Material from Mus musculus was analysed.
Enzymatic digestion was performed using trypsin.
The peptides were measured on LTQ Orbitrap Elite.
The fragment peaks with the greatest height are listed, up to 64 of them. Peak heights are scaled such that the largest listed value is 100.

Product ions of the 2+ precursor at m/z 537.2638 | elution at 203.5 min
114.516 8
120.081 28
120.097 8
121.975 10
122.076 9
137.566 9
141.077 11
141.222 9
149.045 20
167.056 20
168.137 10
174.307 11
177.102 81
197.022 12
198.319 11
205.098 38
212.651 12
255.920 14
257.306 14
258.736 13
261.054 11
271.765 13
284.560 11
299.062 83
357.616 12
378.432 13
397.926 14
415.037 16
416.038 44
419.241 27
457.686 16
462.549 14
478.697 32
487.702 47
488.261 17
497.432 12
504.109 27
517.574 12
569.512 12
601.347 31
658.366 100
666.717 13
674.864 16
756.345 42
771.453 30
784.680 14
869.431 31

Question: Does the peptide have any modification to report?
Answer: Yes. What should be reported: phosphorylation on S6.

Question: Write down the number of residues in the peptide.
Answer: Number of residues: 9.

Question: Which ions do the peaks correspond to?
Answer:
y3+ +PFR: 419.241
y6+ +GLS[Phospho]: 756.345
y7+ +L: 869.431
b2+ +GF: 205.098
y4-H3PO4+: 488.261
y5-H3PO4+: 601.347
y6-H3PO4+: 658.366
y7-H3PO4+: 771.453
a2+: 177.102
Imm-F: 120.081

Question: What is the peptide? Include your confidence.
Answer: GFLGLS[Phospho]PFR - 0.99

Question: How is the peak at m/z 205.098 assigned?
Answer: The peak at m/z 205.098 belongs to b2+, i.e. the first 2 residues (GF), charge 1+.